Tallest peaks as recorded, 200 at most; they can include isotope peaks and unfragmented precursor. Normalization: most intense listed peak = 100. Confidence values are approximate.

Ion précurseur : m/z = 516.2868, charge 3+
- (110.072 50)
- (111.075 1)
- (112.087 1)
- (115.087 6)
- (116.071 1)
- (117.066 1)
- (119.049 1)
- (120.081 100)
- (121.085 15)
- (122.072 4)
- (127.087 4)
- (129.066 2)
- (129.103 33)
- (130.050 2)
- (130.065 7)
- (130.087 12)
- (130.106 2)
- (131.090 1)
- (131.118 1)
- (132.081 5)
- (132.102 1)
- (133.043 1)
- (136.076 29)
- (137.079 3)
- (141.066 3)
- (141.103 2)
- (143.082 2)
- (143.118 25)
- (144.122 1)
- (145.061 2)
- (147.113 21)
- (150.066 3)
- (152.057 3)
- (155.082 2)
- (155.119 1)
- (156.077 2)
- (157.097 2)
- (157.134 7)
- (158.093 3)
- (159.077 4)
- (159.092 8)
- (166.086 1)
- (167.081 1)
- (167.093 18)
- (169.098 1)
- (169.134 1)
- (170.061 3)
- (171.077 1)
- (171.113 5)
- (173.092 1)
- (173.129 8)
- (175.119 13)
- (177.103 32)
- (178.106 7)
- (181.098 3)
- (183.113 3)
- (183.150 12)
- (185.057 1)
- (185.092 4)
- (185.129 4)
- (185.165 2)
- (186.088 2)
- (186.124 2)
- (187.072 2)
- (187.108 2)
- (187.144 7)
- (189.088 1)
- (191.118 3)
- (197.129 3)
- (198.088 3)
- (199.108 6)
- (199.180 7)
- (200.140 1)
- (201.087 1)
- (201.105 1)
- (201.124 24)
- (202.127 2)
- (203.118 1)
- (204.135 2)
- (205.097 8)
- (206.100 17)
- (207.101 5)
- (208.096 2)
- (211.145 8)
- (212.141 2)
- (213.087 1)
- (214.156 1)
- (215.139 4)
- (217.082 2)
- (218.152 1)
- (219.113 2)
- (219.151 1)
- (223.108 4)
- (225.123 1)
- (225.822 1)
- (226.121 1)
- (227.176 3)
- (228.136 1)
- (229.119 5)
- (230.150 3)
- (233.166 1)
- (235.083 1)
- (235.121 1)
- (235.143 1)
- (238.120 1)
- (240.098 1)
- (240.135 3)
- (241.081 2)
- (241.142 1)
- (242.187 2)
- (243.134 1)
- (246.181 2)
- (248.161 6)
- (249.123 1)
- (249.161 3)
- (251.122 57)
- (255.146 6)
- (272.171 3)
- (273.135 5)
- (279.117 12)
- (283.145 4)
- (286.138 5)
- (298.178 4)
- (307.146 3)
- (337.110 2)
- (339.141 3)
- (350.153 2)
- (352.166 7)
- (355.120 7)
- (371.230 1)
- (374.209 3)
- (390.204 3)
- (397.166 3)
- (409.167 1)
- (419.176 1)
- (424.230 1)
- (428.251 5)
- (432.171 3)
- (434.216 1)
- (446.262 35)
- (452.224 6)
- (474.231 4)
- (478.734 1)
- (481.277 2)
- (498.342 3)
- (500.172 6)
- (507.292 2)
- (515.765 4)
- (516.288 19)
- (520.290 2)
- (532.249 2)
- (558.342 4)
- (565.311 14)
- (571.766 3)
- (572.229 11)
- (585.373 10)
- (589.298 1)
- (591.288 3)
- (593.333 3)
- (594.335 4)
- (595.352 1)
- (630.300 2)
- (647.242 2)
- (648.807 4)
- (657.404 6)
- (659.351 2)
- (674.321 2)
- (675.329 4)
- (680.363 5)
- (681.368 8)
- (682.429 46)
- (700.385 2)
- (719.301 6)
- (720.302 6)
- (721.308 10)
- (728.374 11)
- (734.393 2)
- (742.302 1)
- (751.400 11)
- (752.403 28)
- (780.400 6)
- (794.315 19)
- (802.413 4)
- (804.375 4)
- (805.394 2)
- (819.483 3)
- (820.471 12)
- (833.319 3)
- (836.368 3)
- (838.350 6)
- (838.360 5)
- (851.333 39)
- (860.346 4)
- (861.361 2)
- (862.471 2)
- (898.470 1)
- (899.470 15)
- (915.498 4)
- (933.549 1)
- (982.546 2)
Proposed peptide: (cam)-HGSIIYHPSLLPR, possible; H(cam)GSIIYHPSLLPR, unlikely
Positional isomers that this scan does not fully resolve.
Peaks accounted for for the leading candidate: imm(H) at 110.072 | imm(H) isotope at 111.075 | imm(R-NH3) at 112.087 | imm(Y) at 136.076 | imm(Y) isotope at 137.079 | y1-NH3 at 158.093 | a1 at 167.093 | y1 at 175.119 | y2-NH3 at 255.146 | y2 at 272.171 | internal PSL at 298.178 | b3 at 339.141 | internal GSII at 371.230 | a4 at 424.230 | b4-H2O at 434.216 | b4 at 452.224 | y4 at 498.342 | precursor+++ at 516.288 | b5 at 565.311 | y5 at 585.373 | y6 at 682.429 | b6 at 728.374 | y7 at 819.483 | y8 at 982.546

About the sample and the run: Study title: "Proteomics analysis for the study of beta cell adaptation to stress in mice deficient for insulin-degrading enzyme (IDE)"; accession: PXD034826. organism=Mus musculus. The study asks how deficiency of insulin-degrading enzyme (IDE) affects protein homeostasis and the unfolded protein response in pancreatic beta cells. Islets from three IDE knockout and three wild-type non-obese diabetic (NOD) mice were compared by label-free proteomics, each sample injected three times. Sample conditions: strain: NOD; material: pancreatic islets. Enzyme used for proteolysis: trypsin. The mass spectrometer was timsTOF. Multiply charged fragments may be listed at their singly charged m/z, since the data were charge-deconvoluted.